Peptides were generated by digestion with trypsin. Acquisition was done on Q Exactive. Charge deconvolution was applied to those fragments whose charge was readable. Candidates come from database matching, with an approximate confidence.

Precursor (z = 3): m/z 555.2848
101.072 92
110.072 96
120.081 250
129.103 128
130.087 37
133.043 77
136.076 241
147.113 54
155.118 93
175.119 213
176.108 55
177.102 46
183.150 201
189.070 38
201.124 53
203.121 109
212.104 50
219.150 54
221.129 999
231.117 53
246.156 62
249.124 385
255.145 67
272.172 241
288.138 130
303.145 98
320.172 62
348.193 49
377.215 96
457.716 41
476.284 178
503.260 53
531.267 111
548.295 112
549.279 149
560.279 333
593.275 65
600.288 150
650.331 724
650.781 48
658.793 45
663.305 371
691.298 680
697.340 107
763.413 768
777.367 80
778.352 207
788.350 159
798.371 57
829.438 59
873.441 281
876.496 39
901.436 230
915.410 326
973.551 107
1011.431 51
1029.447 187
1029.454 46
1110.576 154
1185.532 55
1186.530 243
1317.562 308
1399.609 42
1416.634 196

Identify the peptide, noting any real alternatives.
YRPNC(cam)PIIC(pam)VTTR
Probability correct: 90%

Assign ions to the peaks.
175.119 y1, 377.215 y3, 476.284 y4, 650.331 y5, 763.413 y6, 876.496 y7, 973.551 y8, 320.172 b2, 531.267 b4, 691.298 b5, 788.350 b6, 901.436 b7, 303.145 b2-NH3, 663.305 a5, 873.441 a7, 549.279 p-H2O+++, 133.043 C(cam) immonium, 136.076 Y immonium